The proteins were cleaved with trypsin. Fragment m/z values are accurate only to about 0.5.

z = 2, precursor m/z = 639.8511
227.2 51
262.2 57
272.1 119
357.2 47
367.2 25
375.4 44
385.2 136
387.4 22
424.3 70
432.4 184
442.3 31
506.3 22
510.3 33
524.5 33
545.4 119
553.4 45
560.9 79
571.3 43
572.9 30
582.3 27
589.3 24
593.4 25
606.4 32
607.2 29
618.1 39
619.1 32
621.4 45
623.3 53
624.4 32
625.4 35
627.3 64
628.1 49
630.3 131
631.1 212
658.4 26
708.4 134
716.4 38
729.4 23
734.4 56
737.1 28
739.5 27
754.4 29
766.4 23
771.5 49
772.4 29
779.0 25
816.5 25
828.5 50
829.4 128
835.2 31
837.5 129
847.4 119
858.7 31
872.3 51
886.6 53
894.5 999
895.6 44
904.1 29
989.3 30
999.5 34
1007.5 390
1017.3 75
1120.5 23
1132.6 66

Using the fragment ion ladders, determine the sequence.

Neutral precursor mass: 1277.688 Da, from m/z 639.8511 at charge 2+.

y series, read from the C-terminus, starting from water plus a proton (19.018):
y2 262.2: +243.2 = possibly D + K/Q, or E + N, or G + W, or R + S (order not shown)
y4 432.4: +170.2 = possibly A + V, or G + L/I (order not shown)
y5 545.4: +113.0 = L/I
y6 708.4: +163.0 = Y
y7 837.5: +129.1 = E
y8 894.5: +57.0 = G
y9 1007.5: +113.0 = L/I
y10 1120.5: +113.0 = L/I
Final y -> MH+: 158.2 = possibly A + S, or G + T (order not shown)

The b ions, taken from the N-terminus, build up from a proton (1.007):
b 272.1: +271.1 = possibly D + R (order not shown)
b 385.2: +113.1 = L/I
b 442.3: +57.1 = G
b 571.3: +129.0 = E
b 734.4: +163.1 = Y
b 847.4: +113.0 = L/I
b 1132.6: +285.2 = possibly E + R, or V + W (order not shown)
From the last b ion up to MH+ less water: 128.1 = K/Q

Joining the ladders at b 1132.6 and y 262.2: 115.1 = D

Partial sequence: <gap 158.2>LLGEYL<gap 170.2>D(K/Q). Any L could be I.

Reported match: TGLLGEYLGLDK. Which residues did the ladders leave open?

TG accounts for the 158.2 gap (calc. 158.069).
GL accounts for the 170.2 gap (calc. 170.106).
Peptide mass: 1277.687 Da (calculated).

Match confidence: near certain, 99%
Peak labels: 262.2 [y_2]; 272.1 [b_3]; 367.2 [b_4-H2O]; 385.2 [b_4]; 424.3 [b_5-H2O]; 432.4 [y_4]; 442.3 [b_5]; 545.4 [y_5]; 553.4 [b_6-H2O]; 571.3 [b_6]; 631.1 [prec-H2O++]; 708.4 [y_6]; 716.4 [b_7-H2O]; 734.4 [b_7]; 829.4 [b_8-H2O]; 837.5 [y_7]; 847.4 [b_8]; 886.6 [b_9-H2O]; 894.5 [y_8]; 895.6 [y_8 iso1]; 999.5 [b_10-H2O]; 1007.5 [y_9]; 1120.5 [y_10]; 1132.6 [b_11]